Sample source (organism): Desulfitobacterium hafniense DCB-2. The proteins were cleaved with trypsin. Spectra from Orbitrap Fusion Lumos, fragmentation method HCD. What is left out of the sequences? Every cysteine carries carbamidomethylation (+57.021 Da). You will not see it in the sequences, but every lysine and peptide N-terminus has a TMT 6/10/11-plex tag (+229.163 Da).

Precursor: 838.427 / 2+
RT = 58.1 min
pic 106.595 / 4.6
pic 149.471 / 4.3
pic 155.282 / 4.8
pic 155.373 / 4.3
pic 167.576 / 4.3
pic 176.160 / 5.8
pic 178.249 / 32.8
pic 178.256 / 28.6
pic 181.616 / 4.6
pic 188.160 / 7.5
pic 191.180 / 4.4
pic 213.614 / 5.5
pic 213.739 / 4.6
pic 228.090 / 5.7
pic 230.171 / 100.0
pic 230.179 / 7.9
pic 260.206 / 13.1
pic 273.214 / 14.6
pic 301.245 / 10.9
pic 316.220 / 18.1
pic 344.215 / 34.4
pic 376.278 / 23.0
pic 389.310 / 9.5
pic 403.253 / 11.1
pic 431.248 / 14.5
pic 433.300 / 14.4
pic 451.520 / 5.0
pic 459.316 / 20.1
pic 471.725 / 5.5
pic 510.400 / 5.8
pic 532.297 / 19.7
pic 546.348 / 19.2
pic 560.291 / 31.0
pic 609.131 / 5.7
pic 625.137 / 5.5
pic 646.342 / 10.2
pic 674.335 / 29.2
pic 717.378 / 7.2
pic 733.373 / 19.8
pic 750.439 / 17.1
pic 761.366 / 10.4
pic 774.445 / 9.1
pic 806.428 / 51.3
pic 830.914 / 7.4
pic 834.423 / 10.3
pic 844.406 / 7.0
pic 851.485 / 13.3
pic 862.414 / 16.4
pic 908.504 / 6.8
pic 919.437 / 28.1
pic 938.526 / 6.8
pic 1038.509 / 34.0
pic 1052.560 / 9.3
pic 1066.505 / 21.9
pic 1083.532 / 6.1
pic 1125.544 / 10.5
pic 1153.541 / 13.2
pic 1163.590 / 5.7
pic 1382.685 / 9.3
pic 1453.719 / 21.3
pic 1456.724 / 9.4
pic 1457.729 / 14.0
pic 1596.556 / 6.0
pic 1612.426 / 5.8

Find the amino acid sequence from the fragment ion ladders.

The precursor has m/z 838.427 and charge 2+, which gives a neutral mass of 1674.839 Da.

The b series goes from the N-terminus, and its starting value is a proton (1.007):
b1 344.215: +343.208 = N with the terminal +229.16
b2 431.248: +87.033 = S
b3 560.291: +129.043 = E
b4 674.335: +114.044 = N
b5 761.366: +87.031 = S
b6 862.414: +101.048 = T
b7 919.437: +57.023 = G
b8 1066.505: +147.068 = F
b9 1153.541: +87.036 = S
MH+ less water exceeds the last b ion by 504.30, corresponding to tentatively K(+229.16) + M(+15.99), order unknown

These singly charged ions give only part of the sequence: NSENSTGFS[gap 504.30].

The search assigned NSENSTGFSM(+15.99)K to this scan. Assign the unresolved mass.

504.30 Da is M(+15.99)K(+229.16), whose residues add up to 504.293.
Calculated mass 1674.829 Da; observed 1674.839 Da.

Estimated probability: 99%
Identified fragments: cleaved tag at 230.17, p-CH4SO²⁺ at 806.43, b1 at 344.22, a8 at 1038.51, b3 at 560.29, b4 at 674.34, b7 at 919.44, y1 at 376.28, b8 at 1066.51, y2-CH4SO at 459.32, a5 at 733.37, a3 at 532.30, y3-CH4SO at 546.35, a1 at 316.22, y5-CH4SO at 750.44, b6 at 862.41, b2 at 431.25, y6-CH4SO at 851.49, b9 at 1153.54, a2 at 403.25, a9 at 1125.54, b5 at 761.37, a6 at 834.42, a4 at 646.34, y8-CH4SO at 1052.56, b6-H2O at 844.41, y7-CH4SO at 938.53